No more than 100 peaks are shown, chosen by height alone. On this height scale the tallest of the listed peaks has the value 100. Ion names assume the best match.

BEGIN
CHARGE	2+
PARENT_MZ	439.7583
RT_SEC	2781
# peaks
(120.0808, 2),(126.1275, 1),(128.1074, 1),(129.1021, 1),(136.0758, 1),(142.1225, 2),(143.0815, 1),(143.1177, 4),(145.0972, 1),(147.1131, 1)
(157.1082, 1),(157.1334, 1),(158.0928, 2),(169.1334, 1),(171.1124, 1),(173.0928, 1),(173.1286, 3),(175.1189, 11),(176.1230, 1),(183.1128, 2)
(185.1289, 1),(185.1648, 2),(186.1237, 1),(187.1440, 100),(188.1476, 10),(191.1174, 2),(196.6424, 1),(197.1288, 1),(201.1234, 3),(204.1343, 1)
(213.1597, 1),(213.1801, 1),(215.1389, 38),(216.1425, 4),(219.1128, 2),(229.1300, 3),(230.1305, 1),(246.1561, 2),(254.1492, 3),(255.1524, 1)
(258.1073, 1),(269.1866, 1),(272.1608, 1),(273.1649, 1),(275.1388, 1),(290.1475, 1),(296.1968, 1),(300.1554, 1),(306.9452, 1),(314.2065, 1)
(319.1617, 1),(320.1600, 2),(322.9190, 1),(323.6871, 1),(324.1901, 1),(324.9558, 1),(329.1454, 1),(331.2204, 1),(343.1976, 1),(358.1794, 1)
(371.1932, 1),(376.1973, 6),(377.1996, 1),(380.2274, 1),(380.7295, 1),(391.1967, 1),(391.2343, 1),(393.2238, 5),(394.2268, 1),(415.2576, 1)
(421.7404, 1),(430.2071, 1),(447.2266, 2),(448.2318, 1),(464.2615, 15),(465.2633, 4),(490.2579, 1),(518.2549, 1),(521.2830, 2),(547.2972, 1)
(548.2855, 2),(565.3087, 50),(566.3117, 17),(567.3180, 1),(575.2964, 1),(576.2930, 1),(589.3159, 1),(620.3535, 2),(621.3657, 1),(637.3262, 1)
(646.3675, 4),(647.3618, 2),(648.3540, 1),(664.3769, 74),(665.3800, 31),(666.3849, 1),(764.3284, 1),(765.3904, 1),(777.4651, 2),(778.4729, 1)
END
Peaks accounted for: 175.12: y1+, 246.16: y2+, 393.22: y3+, 464.26: y4+, 565.31: y5+, 664.38: y6+, 777.47: y7+, 215.14: b2+, 314.21: b3+, 415.26: b4+, 157.11: y1-H2O+, 158.09: y1-NH3+, 229.13: y2-NH3+, 376.20: y3-NH3+, 547.30: y5-H2O+, 548.29: y5-NH3+, 646.37: y6-H2O+, 323.69: y6-H2O++, 380.23: y7-H2O++, 197.13: b2-H2O+, 296.20: b3-H2O+, 187.14: a2+, 145.10: internal TA-CO, 173.09: internal TA, 173.13: internal VT-CO, 183.11: internal VT-H2O, 185.16: internal LV-CO, 191.12: internal AF-CO, 201.12: internal VT, 213.16: internal LV, 219.11: internal AF, 254.15: internal VTA-H2O, 272.16: internal VTA, 290.15: internal AFA, 320.16: internal TAF, 391.20: internal TAFA, 120.08: imm. F, 176.12: y1+ iso1, 188.15: a2+ iso1, 216.14: b2+ iso1, 230.13: y2-NH3+ iso1, 255.15: internal VTA-H2O iso1, 273.16: internal VTA iso1, 324.19: y6-H2O++ iso1, 377.20: y3-NH3+ iso1, 380.73: y7-H2O++ iso1, 394.23: y3+ iso1, 465.26: y4+ iso1, 566.31: y5+ iso1, 567.32: y5+ iso2, 647.36: y6-H2O+ iso1, 648.35: y6-H2O+ iso2, 665.38: y6+ iso1, 666.38: y6+ iso2, 778.47: y7+ iso1
Leading candidate: TLVTAFAR
Reliability: 0.99
Modifications: none
Mass error: -0.1 ppm
Explained intensity: 93%
Organism: Mycobacterium tuberculosis
Precursor neutral mass: 877.502 Da

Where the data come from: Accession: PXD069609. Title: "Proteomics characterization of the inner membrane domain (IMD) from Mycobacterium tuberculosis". The sample was obtained from Mycobacterium tuberculosis TBR27. Membrane fractions pelleted, SDS-PAGE short run, in-gel trypsin digestion; nanoLC on C18 column, 150 min gradient, Q Exactive DDA, HCD. Sample conditions: material: inner membrane domain fraction; medium: Middlebrook 7H9 with OADC. The proteins underwent trypsin digestion. Analysis was carried out on Q Exactive.